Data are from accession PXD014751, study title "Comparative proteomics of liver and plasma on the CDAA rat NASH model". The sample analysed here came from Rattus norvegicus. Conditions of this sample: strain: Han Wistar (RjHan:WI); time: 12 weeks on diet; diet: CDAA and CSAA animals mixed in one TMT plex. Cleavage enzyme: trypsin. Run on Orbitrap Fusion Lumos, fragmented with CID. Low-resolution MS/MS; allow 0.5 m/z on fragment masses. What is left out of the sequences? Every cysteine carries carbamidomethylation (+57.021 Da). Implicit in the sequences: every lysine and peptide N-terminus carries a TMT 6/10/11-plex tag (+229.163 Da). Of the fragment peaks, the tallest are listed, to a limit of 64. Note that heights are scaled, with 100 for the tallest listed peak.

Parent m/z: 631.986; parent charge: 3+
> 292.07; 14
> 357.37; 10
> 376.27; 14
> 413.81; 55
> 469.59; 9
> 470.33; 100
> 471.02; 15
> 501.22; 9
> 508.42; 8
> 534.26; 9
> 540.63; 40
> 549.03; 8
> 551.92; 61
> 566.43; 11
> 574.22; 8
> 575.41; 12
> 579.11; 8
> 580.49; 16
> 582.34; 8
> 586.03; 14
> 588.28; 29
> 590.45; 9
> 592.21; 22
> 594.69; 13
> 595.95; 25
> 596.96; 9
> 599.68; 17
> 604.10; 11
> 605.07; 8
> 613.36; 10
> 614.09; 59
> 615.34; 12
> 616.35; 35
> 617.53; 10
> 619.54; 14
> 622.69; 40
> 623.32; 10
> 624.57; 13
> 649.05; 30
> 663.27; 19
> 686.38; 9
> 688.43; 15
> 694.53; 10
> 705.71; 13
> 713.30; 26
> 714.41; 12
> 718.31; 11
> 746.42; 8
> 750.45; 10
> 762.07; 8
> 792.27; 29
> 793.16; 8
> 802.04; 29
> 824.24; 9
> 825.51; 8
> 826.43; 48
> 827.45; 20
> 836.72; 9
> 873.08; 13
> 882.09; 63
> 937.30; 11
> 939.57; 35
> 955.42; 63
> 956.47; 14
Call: SLPADILYEDQQCL (prob. 0.90)
Mods: only the fixed ones | Molecular formula: C80[13C]4H133N18[15N]O28S | Monoisotopic mass: 1892.9393 Da | Cleavages seen: 7 of 13 | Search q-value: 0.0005
Fragment matches:
> 292.07; 14 [y2]
> 357.37; 10 [unknown]
> 376.27; 14 [unknown]
> 413.81; 55 [unknown]
> 469.59; 9 [unknown]
> 470.33; 100 [b7²⁺]
> 471.02; 15 [unknown]
> 501.22; 9 [unknown]
> 508.42; 8 [unknown]
> 534.26; 9 [unknown]
> 540.63; 40 [unknown]
> 549.03; 8 [unknown]
> 551.92; 61 [b8²⁺]
> 566.43; 11 [unknown]
> 574.22; 8 [unknown]
> 575.41; 12 [unknown]
> 579.11; 8 [unknown]
> 580.49; 16 [unknown]
> 582.34; 8 [unknown]
> 586.03; 14 [unknown]
> 588.28; 29 [unknown]
> 590.45; 9 [unknown]
> 592.21; 22 [unknown]
> 594.69; 13 [unknown]
> 595.95; 25 [unknown]
> 596.96; 9 [unknown]
> 599.68; 17 [unknown]
> 604.10; 11 [unknown]
> 605.07; 8 [unknown]
> 613.36; 10 [unknown]
> 614.09; 59 [unknown]
> 615.34; 12 [unknown]
> 616.35; 35 [b9²⁺]
> 617.53; 10 [unknown]
> 619.54; 14 [unknown]
> 622.69; 40 [unknown]
> 623.32; 10 [unknown]
> 624.57; 13 [unknown]
> 649.05; 30 [unknown]
> 663.27; 19 [y5]
> 686.38; 9 [unknown]
> 688.43; 15 [unknown]
> 694.53; 10 [unknown]
> 705.71; 13 [unknown]
> 713.30; 26 [b5]
> 714.41; 12 [b5 13C]
> 718.31; 11 [unknown]
> 746.42; 8 [unknown]
> 750.45; 10 [unknown]
> 762.07; 8 [unknown]
> 792.27; 29 [y6]
> 793.16; 8 [y6 13C]
> 802.04; 29 [b12²⁺]
> 824.24; 9 [unknown]
> 825.51; 8 [unknown]
> 826.43; 48 [b6]
> 827.45; 20 [b6 13C]
> 836.72; 9 [unknown]
> 873.08; 13 [b13-H2O²⁺]
> 882.09; 63 [b13²⁺]
> 937.30; 11 [unknown]
> 939.57; 35 [b7]
> 955.42; 63 [y7]
> 956.47; 14 [y7 13C]